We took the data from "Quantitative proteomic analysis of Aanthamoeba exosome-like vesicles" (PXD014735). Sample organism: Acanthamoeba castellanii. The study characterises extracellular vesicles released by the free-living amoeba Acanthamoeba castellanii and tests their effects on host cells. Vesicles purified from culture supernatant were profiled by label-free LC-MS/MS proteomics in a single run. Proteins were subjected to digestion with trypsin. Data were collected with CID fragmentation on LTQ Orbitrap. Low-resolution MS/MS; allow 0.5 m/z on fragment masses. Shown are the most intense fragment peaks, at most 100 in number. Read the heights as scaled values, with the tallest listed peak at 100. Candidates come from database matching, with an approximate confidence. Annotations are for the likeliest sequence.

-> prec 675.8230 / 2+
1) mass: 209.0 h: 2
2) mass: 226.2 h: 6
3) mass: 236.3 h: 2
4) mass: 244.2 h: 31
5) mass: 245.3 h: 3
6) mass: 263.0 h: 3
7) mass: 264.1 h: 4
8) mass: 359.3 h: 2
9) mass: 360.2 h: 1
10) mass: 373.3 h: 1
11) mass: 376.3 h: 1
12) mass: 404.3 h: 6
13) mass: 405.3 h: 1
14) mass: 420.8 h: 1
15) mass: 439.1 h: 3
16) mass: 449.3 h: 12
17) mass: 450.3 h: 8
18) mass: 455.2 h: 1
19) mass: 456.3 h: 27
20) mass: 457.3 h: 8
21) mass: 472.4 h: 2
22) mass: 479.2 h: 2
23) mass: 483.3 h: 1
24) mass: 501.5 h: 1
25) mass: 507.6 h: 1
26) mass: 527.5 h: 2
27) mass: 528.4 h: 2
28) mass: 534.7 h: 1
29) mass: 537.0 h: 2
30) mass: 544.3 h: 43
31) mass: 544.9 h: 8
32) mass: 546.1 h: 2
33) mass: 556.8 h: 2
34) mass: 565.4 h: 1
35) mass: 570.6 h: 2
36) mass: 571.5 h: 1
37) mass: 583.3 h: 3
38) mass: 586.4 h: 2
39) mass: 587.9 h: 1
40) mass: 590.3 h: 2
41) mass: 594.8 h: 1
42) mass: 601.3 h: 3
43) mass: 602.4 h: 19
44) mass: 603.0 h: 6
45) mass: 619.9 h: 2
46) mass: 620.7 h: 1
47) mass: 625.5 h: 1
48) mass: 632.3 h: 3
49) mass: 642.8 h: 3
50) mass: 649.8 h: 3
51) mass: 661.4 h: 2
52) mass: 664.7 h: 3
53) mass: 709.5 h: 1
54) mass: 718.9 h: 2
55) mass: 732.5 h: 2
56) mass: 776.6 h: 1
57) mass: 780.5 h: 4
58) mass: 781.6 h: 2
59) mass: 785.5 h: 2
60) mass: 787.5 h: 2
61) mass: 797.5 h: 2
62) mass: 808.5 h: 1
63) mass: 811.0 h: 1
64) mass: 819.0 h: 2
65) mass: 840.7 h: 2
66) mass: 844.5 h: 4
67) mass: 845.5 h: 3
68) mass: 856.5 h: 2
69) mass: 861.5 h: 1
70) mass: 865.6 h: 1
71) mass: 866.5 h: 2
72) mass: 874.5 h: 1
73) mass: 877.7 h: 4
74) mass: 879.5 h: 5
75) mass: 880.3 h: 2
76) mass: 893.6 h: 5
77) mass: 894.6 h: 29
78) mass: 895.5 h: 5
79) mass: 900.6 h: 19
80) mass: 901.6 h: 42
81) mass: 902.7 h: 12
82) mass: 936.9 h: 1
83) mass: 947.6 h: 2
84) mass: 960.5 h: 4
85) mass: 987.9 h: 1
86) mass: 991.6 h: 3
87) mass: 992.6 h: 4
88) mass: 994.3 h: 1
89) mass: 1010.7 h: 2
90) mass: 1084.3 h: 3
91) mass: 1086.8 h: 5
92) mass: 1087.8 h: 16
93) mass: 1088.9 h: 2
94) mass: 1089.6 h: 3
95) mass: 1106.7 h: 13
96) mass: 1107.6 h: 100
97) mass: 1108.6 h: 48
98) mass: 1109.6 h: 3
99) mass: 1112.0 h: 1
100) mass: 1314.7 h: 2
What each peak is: y2-H2O 226.2, y2 244.2, y3 359.3, y4 472.4, y9-H2O++ 544.9, y5-H2O 583.3, y10++ 602.4, b6-H2O 732.5, y7 844.5, y7 M+1 845.5, b7 879.5, b7 M+1 880.3, y8 991.6, b8 992.6, y9 1106.7, b9 1107.6, b9 M+1 1108.6
Top candidate: FPDFGWEIDPK
Confidence: firm, 99%
Alternative assignments: -
Modified residues: none
Calculated mass: 1349.6292 Da
Precursor error: +1.7 ppm
Explained intensity: 40%
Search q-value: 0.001
From protein: linoleate 8R-lipoxygenase (ACA1_097600, L8GJT1)
Position in protein: 98-108
Observed mass: 1349.631 Da
Cleavage: one end was not made by the enzyme
Order not fixed by the main ion series: G5-E7, P10-K11